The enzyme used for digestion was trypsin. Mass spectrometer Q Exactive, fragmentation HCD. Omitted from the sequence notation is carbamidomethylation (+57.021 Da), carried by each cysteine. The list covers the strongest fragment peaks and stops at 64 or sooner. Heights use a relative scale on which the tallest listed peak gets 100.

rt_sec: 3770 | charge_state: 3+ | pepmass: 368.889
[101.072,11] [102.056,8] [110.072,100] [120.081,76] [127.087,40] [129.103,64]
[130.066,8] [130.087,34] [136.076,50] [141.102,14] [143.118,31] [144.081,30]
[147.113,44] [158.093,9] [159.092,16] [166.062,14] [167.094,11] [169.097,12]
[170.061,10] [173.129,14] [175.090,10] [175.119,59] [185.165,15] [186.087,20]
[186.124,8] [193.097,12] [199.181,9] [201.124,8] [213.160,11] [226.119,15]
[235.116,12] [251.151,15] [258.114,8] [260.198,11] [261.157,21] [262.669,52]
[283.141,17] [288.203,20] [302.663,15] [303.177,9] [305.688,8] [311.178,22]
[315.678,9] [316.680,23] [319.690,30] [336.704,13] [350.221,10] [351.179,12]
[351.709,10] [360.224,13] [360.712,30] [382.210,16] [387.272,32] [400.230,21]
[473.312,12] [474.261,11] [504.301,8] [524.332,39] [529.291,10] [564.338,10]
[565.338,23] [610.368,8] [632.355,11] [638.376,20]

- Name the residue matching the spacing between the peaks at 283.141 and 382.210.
  The match is valine (V): gap 99.069, residue mass 99.068.

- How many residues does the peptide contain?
  Number of residues: 10.

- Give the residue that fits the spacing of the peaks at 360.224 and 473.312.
  The interval measures 113.088 and matches leucine or isoleucine (L/I), residue mass 113.084.

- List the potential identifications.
  1. PGQVLHIVNK (99%)

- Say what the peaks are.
  101.072 is Q immonium, 110.072 is H immonium, 127.087 is a2+, 129.103 is y1-H2O+, 130.087 is y1-NH3+, 147.113 is y1+, 261.157 is y2+, 283.141 is b3+, 305.688 is y5++, 316.680 is b6++, 350.221 is internal-VLH, 360.224 is y3+, 382.210 is b4+, 473.312 is y4+, 504.301 is y9++, 610.368 is y5+, 632.355 is b6+

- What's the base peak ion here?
  m/z 110.072 = H immonium; the immonium ion of histidine.

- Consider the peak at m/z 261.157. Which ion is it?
  m/z 261.157, ion y2+, the last 2 residues (NK), charge 1+.